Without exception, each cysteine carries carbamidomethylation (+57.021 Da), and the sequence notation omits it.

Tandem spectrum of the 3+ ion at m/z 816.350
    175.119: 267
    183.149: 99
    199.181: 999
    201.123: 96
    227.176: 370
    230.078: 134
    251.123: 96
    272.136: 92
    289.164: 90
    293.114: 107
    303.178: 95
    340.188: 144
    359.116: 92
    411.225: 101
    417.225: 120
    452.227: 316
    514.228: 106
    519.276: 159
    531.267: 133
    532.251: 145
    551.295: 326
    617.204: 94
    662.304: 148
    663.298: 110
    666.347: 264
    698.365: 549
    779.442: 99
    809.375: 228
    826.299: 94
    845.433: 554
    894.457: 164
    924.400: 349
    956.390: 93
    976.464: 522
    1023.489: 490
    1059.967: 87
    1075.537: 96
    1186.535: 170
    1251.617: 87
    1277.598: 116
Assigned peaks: y1 175.119, y2 303.178, y3 417.225, y4 531.267, y5 662.304, y6 809.375, y7 924.400, y9 1186.535, b2 230.078, b3 359.116, b5 617.204, b8 956.390, EPL internal 340.188, PLEA internal 411.225
Top candidate: NDEEEPLEASFYVDFMNNQR
Match confidence: near certain
Modified residues: none
Calculated mass: 2446.0383 Da
Matched intensity: 26%
Backbone bonds with an ion: 12 of 19
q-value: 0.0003

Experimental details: The biological source of the sample is Bombyx mori. Experimental condition: material: whole animal; time: egg, freshly laid (white); stage: egg. The peptides come from proteins digested with trypsin. Setup: Orbitrap Exploris 480, HCD.